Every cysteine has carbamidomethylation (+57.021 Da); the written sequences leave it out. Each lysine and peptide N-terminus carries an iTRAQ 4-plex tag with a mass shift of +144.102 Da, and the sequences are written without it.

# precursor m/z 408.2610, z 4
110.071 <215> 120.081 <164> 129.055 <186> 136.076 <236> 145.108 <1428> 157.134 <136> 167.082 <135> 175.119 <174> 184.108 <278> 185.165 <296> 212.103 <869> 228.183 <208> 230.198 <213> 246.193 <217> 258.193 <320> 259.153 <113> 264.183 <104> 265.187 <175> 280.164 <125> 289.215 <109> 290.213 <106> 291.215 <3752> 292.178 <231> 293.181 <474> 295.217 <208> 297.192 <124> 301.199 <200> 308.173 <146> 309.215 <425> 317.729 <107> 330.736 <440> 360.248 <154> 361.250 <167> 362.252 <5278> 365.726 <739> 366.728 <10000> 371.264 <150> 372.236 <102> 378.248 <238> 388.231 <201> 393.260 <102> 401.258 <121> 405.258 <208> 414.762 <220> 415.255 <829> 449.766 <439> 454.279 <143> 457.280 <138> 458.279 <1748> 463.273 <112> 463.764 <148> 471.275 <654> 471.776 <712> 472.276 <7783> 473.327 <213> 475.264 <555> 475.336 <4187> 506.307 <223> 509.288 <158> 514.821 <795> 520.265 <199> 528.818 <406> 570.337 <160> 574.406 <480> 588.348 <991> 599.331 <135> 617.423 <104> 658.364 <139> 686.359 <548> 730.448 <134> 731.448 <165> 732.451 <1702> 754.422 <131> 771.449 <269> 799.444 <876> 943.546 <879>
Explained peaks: y(1) at 291.22; y(2) at 362.25; y(3) at 475.34; y(4) at 574.41; b(1) at 258.19; b(3) at 617.42; b(3)++ at 309.22; b(4) at 732.45; b(4)++ at 366.73; b(5)++ at 415.26; b(6) at 943.55; b(6)++ at 472.28; b(7)++ at 528.82; b(6)-H2O++ at 463.27; b(6)-NH3++ at 463.76; a(1) at 230.20; int(PN-CO) at 184.11; int(PN) at 212.10; int(KD) at 388.23; int(SKD) at 475.26; int(KDPN) at 599.33; intact tag at 145.11
Peptide matches:
- LSKDPNIVIAK (firm, 99%)
Modified residues: only the fixed ones
Theoretical neutral mass: 1629.0191 Da
Precursor error: -2.6 ppm
Matched intensity: 72%
Backbone bonds with an ion: 9 of 10
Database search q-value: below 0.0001
Protein match: Protein disulfide-isomerase A3 (Pdia3, P27773)
Position in protein: 423-433

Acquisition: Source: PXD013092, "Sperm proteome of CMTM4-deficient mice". Sample from Mus musculus. Experimental condition: material: sperm; itraq mix: Cmtm4 knockout and wild type. Cleaved with trypsin. Acquisition instrument: Q Exactive.